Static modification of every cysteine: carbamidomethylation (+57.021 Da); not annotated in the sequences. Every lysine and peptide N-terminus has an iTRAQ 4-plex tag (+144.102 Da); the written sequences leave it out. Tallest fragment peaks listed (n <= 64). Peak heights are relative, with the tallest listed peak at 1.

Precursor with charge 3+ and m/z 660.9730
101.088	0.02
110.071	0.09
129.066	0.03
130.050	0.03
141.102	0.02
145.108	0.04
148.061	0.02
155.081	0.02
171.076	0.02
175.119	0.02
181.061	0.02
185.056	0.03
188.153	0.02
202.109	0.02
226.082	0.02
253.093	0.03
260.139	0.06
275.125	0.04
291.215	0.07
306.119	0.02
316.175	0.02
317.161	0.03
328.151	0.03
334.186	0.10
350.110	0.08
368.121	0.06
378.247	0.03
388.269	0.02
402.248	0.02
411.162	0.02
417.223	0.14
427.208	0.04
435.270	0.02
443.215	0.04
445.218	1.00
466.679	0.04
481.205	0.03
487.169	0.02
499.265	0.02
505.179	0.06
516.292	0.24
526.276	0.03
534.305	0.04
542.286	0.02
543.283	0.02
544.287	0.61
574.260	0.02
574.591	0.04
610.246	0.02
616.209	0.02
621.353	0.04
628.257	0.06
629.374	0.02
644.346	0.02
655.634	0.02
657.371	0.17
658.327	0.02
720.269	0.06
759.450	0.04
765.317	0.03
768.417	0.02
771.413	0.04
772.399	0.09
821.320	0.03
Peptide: DGQVINETSQHHDDLE - very strong, 99%
Mods: only the fixed ones
Chemical formula: C78[13C]3H125N24[15N]O33
Protein match: Vimentin (VIM, P08670)
Position in protein: 451-466
Organism: Homo sapiens
Precursor neutral mass: 1979.897 Da
Residues the ladder does not order: E7-Q10, H12-L15
Fragment annotation:
101.088	0.02 "none"
110.071	0.09 "immonium H"
129.066	0.03 "none"
130.050	0.03 "y1-H2O+"
141.102	0.02 "none"
145.108	0.04 "cleaved tag"
148.061	0.02 "y1+"
155.081	0.02 "none"
171.076	0.02 "none"
175.119	0.02 "none"
181.061	0.02 "none"
185.056	0.03 "none"
188.153	0.02 "none"
202.109	0.02 "none"
226.082	0.02 "none"
253.093	0.03 "internal HD"
260.139	0.06 "b1+"
275.125	0.04 "internal HH"
291.215	0.07 "none"
306.119	0.02 "none"
316.175	0.02 "none"
317.161	0.03 "b2+"
328.151	0.03 "none"
334.186	0.10 "none"
350.110	0.08 "none"
368.121	0.06 "internal HDD"
378.247	0.03 "none"
388.269	0.02 "none"
402.248	0.02 "none"
411.162	0.02 "none"
417.223	0.14 "a3+"
427.208	0.04 "b3-H2O+"
435.270	0.02 "none"
443.215	0.04 "none"
445.218	1.00 "b3+"
466.679	0.04 "none"
481.205	0.03 "internal HDDL"
487.169	0.02 "none"
499.265	0.02 "none"
505.179	0.06 "internal HHDD"
516.292	0.24 "a4+"
526.276	0.03 "b4-H2O+"
534.305	0.04 "none"
542.286	0.02 "none"
543.283	0.02 "none"
544.287	0.61 "b4+"
574.260	0.02 "none"
574.591	0.04 "none"
610.246	0.02 "y5-H2O+"
616.209	0.02 "none"
621.353	0.04 "none"
628.257	0.06 "y5+"
629.374	0.02 "a5+"
644.346	0.02 "none"
655.634	0.02 "none"
657.371	0.17 "b5+"
658.327	0.02 "none"
720.269	0.06 "none"
759.450	0.04 "none"
765.317	0.03 "y6+"
768.417	0.02 "none"
771.413	0.04 "b6+"
772.399	0.09 "none"
821.320	0.03 "none"

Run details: The sample material stems from Homo sapiens. Experimental condition: material: brain vessel tissue; groups in itraq mix: control and three intracranial aneurysm subgroups (pooled). Proteolysis was carried out with trypsin. The fragmentation method was HCD, and the measurements were made on LTQ Orbitrap.